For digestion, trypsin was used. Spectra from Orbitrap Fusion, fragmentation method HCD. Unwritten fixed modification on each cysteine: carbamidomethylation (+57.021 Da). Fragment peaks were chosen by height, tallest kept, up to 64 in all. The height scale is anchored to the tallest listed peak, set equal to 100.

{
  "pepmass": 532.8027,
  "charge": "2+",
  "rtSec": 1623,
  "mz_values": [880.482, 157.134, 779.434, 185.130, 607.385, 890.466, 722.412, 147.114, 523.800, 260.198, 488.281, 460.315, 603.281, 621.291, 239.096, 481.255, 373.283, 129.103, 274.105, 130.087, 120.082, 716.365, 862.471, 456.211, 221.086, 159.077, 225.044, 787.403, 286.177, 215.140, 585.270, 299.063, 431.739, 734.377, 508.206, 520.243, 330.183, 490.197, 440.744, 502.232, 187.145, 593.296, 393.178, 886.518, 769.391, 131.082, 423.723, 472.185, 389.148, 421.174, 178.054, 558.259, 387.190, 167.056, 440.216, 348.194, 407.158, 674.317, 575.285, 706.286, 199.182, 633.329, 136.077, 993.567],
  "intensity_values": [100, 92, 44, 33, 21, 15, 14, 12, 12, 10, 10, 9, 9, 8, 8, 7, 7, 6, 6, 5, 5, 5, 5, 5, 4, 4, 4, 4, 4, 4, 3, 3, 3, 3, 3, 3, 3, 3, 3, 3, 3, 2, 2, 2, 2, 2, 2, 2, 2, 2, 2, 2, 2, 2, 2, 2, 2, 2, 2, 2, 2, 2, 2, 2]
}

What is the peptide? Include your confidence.
ALTGDFSLLK (99%)

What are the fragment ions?
147.11 y1+, 260.20 y2+, 373.28 y3+, 460.32 y4+, 607.39 y5+, 722.41 y6+, 779.43 y7+, 880.48 y8+, 440.74 y8++, 993.57 y9+, 185.13 b2+, 286.18 b3+, 129.10 y1-H2O+, 130.09 y1-NH3+, 862.47 y8-H2O+, 431.74 y8-H2O++, 488.28 y9-H2O++, 440.22 b5-H2O+, 674.32 b7-H2O+, 787.40 b8-H2O+, 157.13 a2+, 523.80 parent-H2O++, 131.08 int TG-CO, 159.08 int TG, 187.15 int LT-CO, 215.14 int LT, 274.11 int TGD, 330.18 int FSL-H2O, 348.19 int FSL, 387.19 int LTGD, 407.16 int GDFS, 421.17 int TGDF, 120.08 imm(F)

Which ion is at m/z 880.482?
The peak at m/z 880.482 is y8+: the last 8 residues (TGDFSLLK), charge 1+.

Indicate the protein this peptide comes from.
Putative sulfotransferase NodH (nodH, Q1Q6X7, Kuenenia stuttgartiensis), residues 49 to 58.

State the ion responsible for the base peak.
m/z 880.482 is due to y8+, that is, the last 8 residues (TGDFSLLK), charge 1+.

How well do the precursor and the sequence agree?
Computed m/z 532.8030, giving -0.5 ppm error.